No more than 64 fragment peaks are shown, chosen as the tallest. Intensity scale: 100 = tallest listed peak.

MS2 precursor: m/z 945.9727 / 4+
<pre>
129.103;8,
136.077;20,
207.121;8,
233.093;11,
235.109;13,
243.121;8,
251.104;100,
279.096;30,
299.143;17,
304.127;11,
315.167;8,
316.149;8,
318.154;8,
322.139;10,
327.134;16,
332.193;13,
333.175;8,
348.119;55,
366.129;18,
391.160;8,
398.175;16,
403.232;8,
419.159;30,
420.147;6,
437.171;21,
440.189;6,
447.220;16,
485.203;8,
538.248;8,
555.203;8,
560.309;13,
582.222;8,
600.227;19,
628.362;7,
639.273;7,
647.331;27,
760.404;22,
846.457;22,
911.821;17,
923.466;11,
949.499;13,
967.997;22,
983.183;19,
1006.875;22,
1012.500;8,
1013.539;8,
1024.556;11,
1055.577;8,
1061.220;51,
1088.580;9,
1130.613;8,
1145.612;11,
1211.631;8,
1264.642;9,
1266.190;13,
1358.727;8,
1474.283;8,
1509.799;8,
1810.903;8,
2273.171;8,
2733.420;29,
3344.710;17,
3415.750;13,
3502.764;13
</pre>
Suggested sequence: DYSAYYATISDLQNKIQDATRVNGGIYLSIDNAK
Est. probability: 0.99
Modified residues: none
Chemical formula: C166H258N44O57
Theoretical neutral mass: 3779.8642 Da
Precursor error: -0.7 ppm
Backbone bonds with an ion: 21 of 33
Peak annotations: y3 at 332.193; y4 at 447.220; y5 at 560.309; y6 at 647.331; y8 at 923.466; y12 at 1264.642; y14²⁺ at 760.404; y16²⁺ at 846.457; y18²⁺ at 967.997; y19²⁺ at 1024.556; y20²⁺ at 1088.580; y21²⁺ at 1145.612; y23²⁺ at 1266.190; y25 at 2733.420; y25³⁺ at 911.821; y26³⁺ at 949.499; y27²⁺ at 1474.283; y27³⁺ at 983.183; y28²⁺ at 1509.799; y28³⁺ at 1006.875; y29³⁺ at 1061.220; y30 at 3344.710; y31 at 3415.750; y32 at 3502.764; b2 at 279.096; b3 at 366.129; b4 at 437.171; b5 at 600.227; y1-H2O at 129.103; y3-NH3 at 315.167; y21-NH3 at 2273.171; b3-H2O at 348.119; b4-H2O at 419.159; b5-H2O at 582.222; a2 at 251.104; int AY at 235.109; int YSA-H2O at 304.127; int ISD at 316.149; int YSA at 322.139; int YY at 327.134; int YSAY at 485.203; Imm-Y at 136.077

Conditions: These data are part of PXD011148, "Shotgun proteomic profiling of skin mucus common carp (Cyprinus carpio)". Species of origin: Cyprinus carpio. Conditions of this sample: material: skin mucus; treatment: Ichthyophthirius multifiliis exposure by cohabitation; time: 1 day post-exposure; group: exposed 1 day. The protein sample was treated with trypsin for digestion. Acquisition instrument: TripleTOF 5600.